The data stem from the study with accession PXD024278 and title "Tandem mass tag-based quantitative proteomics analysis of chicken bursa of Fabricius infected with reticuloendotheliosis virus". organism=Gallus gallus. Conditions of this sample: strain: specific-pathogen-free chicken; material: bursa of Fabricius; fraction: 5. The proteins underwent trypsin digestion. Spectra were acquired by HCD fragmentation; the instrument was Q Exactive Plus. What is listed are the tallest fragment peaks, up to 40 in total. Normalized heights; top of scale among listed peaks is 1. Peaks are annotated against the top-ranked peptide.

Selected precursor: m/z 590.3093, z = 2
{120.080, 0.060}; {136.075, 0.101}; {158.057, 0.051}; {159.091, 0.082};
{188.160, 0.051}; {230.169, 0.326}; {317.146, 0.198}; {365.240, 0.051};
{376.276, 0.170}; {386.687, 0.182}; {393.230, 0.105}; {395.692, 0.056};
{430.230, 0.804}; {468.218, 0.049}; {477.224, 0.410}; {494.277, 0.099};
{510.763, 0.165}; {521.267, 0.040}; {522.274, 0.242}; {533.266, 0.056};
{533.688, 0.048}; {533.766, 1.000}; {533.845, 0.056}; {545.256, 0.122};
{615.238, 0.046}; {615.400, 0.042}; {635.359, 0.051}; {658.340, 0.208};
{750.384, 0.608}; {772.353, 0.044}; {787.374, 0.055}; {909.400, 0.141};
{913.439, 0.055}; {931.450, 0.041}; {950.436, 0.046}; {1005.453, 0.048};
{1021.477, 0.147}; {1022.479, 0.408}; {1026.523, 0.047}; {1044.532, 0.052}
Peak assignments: no ion series assigned
Peptide call: unknown